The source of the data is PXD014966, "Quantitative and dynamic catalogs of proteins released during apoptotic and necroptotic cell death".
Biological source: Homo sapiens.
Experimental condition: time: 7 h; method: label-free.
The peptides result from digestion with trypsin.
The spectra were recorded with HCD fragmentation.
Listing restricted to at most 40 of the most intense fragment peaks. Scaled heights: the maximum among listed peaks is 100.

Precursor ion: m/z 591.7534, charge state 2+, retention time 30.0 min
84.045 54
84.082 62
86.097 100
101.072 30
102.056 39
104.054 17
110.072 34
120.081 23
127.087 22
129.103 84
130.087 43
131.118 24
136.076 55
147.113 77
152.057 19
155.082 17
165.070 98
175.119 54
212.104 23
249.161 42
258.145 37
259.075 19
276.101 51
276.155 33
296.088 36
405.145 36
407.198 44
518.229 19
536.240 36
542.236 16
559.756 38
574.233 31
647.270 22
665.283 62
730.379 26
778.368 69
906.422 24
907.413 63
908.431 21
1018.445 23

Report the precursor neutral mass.
Evaluating 2 × (m/z − 1.00728) gives 1181.492 Da.

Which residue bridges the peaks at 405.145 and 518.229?
The observed gap, 113.084, agrees with the residue mass of leucine or isoleucine (L/I), 113.084.

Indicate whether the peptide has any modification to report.
Reportable modification: yes; oxidation on M1.

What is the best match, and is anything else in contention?
M(ox)QEIEEMEK 99%

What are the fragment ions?
86.097  immonium L/I
129.103  y1-18
147.113  y1
778.368  y6
907.413  y7
665.283  y5
84.082  immonium K-17
84.045  immonium E-18
276.101  b2
407.198  y3
130.087  y1-17
102.056  immonium E
559.756  p-64^2
258.145  y2-18
405.145  b3
536.240  y4
276.155  y2
101.072  immonium Q
1018.445  y8-17
212.104  b2-64
647.270  b5
518.229  b4
259.075  b2-17
104.054  immonium M

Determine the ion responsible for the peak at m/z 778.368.
At m/z 778.368: y6, corresponding to the last 6 residues (IEEMEK), charge 1+.

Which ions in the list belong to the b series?
b2, b3, b4 and b5.

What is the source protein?
SRSF protein kinase 1 (SRPK1, Q96SB4), residues 286 to 294.

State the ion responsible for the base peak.
For m/z 86.097, the assignment is immonium L/I: the immonium ion of leucine or isoleucine.